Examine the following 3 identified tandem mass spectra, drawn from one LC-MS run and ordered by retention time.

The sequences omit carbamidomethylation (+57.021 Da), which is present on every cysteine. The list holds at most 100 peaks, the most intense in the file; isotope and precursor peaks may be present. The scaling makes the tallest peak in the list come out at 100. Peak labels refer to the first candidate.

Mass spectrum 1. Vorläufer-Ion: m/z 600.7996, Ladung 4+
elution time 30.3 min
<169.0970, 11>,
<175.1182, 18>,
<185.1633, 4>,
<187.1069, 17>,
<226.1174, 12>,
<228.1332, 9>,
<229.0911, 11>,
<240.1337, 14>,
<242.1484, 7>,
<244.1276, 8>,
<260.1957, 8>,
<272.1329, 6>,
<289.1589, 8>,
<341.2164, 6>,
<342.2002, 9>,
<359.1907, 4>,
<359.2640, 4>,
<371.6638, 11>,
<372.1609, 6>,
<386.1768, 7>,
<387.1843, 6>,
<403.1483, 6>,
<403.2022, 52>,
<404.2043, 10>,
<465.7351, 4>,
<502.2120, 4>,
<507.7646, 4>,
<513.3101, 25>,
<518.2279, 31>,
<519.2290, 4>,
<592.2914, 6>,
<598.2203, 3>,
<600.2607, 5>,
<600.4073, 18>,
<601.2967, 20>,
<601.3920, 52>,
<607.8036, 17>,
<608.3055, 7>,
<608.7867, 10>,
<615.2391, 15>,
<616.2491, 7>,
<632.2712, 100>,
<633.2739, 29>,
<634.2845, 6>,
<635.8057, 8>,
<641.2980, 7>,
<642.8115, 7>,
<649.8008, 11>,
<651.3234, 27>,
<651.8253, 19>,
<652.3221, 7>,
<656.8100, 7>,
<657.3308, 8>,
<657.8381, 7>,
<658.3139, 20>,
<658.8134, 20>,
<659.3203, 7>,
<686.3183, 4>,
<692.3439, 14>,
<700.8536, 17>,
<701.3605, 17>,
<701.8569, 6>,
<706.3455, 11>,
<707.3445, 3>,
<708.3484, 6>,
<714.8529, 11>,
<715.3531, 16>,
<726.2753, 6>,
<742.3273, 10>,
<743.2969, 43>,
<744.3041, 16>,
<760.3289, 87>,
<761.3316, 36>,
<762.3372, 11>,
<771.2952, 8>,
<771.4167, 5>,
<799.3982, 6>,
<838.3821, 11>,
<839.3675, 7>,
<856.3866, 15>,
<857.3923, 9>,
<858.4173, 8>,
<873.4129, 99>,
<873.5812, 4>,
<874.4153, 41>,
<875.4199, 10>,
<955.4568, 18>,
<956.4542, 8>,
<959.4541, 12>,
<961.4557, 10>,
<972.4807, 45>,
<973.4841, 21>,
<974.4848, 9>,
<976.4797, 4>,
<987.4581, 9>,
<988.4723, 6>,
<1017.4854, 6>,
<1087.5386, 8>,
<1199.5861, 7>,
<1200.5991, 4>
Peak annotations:
y1+ +R: 175.1182
y2+ +N: 289.1589
y3+ +N: 403.2022
y4+ +D: 518.2279
y5+ +N: 632.2712
y6+ +Q: 760.3289
y7+ +I: 873.4129
y8+ +V: 972.4807
y11++ +NNI: 657.3308
b2+ +VS: 187.1069
b5+ +AED: 502.2120
b11+: 1087.5386
b13++ +NN: 658.3139
b14++ +I: 714.8529
y2-NH3+: 272.1329
y3-NH3+: 386.1768
y5-NH3+: 615.2391
y6-H2O+: 742.3273
y6-NH3+: 743.2969
y6-H2O++: 371.6638
y6-NH3++: 372.1609
y7-NH3+: 856.3866
y8-NH3+: 955.4568
b2-H2O+: 169.0970
b3-H2O+: 240.1337
b12-H2O++: 592.2914
b13-NH3++: 649.8008
b14-NH3++: 706.3455
internal-NI: 228.1332
internal-NN: 229.0911
internal-IQ: 242.1484
internal-DK: 244.1276
internal-VIQ: 341.2164
y3+ isotope: 404.2043
y4+ isotope: 519.2290
y5+ isotope: 633.2739
y11++ isotope: 657.8381
b13++ isotope: 658.8134
b13++ 2nd isotope: 659.3203
b14++ isotope: 715.3531
y6-NH3+ isotope: 744.3041
y6+ isotope: 761.3316
y6+ 2nd isotope: 762.3372
y7-NH3+ isotope: 857.3923
y7+ isotope: 874.4153
y7+ 2nd isotope: 875.4199
y8-NH3+ isotope: 956.4542
y8+ isotope: 973.4841
y8+ 2nd isotope: 974.4848
Best candidate: VSAEDKGTGNKNNIVIQNDNNR
Confidence: 99%
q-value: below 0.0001
Protein: HSPA5 (MEDL_40066, A0A8S3T5E1)

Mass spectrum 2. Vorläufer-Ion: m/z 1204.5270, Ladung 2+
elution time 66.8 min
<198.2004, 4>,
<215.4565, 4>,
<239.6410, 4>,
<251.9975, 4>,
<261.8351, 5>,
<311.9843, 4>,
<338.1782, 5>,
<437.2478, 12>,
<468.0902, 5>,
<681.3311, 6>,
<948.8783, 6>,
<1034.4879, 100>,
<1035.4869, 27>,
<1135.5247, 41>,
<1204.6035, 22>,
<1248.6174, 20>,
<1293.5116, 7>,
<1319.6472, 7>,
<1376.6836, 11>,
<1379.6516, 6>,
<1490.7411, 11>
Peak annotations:
y2+ +YR: 338.1782
y3+ +V: 437.2478
y9+: 1034.4879
y10+ +T: 1135.5247
y11+ +L: 1248.6174
y12+ +A: 1319.6472
y13+ +G: 1376.6836
y14+ +N: 1490.7411
y9+ isotope: 1035.4869
Best candidate: GNNSNDSNDNGALTPQEAGDVYR
Confidence: 90%
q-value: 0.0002
Protein: Uncharacterized protein (MEDL_5060, A0A8S3Q620)

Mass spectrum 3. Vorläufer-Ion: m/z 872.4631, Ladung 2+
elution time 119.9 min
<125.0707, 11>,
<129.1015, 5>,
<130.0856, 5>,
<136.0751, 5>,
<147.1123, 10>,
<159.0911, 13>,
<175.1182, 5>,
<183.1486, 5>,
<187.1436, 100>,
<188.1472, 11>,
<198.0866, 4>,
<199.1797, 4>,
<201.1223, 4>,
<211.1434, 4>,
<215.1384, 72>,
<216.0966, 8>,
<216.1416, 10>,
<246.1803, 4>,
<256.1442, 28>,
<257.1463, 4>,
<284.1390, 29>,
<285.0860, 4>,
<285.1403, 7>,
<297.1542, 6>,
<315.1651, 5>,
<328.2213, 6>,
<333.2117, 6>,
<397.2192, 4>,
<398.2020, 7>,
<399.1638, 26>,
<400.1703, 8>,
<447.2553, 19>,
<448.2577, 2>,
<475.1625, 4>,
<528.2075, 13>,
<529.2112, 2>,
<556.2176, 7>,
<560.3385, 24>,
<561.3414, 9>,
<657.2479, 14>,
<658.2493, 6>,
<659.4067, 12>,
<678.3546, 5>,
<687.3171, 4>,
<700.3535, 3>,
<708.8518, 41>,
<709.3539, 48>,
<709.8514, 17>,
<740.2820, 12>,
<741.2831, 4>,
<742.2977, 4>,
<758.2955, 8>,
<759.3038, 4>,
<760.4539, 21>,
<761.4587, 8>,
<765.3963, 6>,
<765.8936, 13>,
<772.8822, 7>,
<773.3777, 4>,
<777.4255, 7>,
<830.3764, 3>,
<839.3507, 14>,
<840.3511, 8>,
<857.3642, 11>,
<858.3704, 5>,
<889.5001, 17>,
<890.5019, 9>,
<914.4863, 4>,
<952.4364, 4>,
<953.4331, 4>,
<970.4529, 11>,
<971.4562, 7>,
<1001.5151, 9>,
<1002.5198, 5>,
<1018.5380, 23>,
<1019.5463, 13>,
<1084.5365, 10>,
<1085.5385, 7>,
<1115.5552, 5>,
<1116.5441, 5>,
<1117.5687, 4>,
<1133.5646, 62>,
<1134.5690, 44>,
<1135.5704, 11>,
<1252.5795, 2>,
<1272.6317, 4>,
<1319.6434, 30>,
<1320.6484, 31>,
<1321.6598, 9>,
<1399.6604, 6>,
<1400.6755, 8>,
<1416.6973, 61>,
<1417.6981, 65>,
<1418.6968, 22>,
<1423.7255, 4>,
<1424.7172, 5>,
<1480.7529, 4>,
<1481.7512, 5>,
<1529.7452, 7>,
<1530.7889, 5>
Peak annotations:
y1+ +K: 147.1123
y2+ +V: 246.1803
y3+ +S: 333.2117
y4+ +N: 447.2553
y5+ +I: 560.3385
y6+ +V: 659.4067
y7+ +T: 760.4539
y8+ +E: 889.5001
y9+ +E: 1018.5380
y10+ +D: 1133.5646
y11+ +W: 1319.6434
y12+ +P: 1416.6973
y12++: 708.8518
y13++ +L: 765.3963
b2+ +TI: 215.1384
b3+ +L: 328.2213
y1-H2O+: 129.1015
y1-NH3+: 130.0856
y9-NH3+: 1001.5151
y10-H2O+: 1115.5552
y10-NH3+: 1116.5441
y12-NH3+: 1399.6604
a2+: 187.1436
internal-LP-CO: 183.1486
internal-TV: 201.1223
internal-LP: 211.1434
internal-PW-CO: 256.1442
internal-PW: 284.1390
internal-INS-H2O: 297.1542
internal-INS: 315.1651
internal-LPW: 397.2192
internal-PWD: 399.1638
internal-DEET: 475.1625
internal-PWDE: 528.2075
internal-PWDEE: 657.2479
internal-PWDEET: 758.2955
W immonium: 159.0911
a2+ isotope: 188.1472
b2+ isotope: 216.1416
internal-PW-CO isotope: 257.1463
internal-PW isotope: 285.1403
internal-PWD isotope: 400.1703
y4+ isotope: 448.2577
internal-PWDE isotope: 529.2112
y5+ isotope: 561.3414
internal-PWDEE isotope: 658.2493
y12++ isotope: 709.3539
y12++ 2nd isotope: 709.8514
internal-PWDEET isotope: 759.3038
y7+ isotope: 761.4587
y8+ isotope: 890.5019
y9-NH3+ isotope: 1002.5198
y9+ isotope: 1019.5463
y10+ isotope: 1134.5690
y10+ 2nd isotope: 1135.5704
y11+ isotope: 1320.6484
y11+ 2nd isotope: 1321.6598
y12-NH3+ isotope: 1400.6755
y12+ isotope: 1417.6981
y12+ 2nd isotope: 1418.6968
Best candidate: TILPWDEETVINSVK
Confidence: 99%
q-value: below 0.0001
Protein: 3-methyl-2-oxobutanoate dehydrogenase (2-methylpropanoyl-transferring) (MEDL_32571, A0A8S3SDW7)

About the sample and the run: The sample comes from Mytilus edulis. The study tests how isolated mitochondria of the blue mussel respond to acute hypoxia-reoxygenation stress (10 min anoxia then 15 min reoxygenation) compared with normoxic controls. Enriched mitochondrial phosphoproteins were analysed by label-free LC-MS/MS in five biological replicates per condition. Sample details: material: digestive gland mitochondria; extract: phosphoprotein enrichment; treatment: normoxic control. The proteins were cleaved with trypsin. Acquisition instrument: Q Exactive.